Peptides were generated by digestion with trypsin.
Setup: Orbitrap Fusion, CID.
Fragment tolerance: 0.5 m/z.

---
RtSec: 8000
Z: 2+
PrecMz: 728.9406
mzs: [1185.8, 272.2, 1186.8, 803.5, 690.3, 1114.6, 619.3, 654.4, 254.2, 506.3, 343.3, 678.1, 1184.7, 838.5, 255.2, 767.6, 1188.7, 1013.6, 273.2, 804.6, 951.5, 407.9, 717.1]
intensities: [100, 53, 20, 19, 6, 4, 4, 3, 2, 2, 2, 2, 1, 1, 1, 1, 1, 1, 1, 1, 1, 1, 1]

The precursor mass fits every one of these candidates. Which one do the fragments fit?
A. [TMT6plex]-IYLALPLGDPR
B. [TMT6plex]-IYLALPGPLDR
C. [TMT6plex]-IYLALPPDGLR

The answer is A. Counting the matched b and y ions gives 13 for A, 10 for B and 10 for C.

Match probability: 0.99
Fragment ions: {"254.2": "y2-H2O", "272.2": "y2", "343.3": "b1", "506.3": "b2", "619.3": "b3", "654.4": "y6", "690.3": "b4", "803.5": "b5", "804.6": "b5 isotope", "1013.6": "b7", "1114.6": "y10", "1185.8": "b9", "1186.8": "b9 isotope"}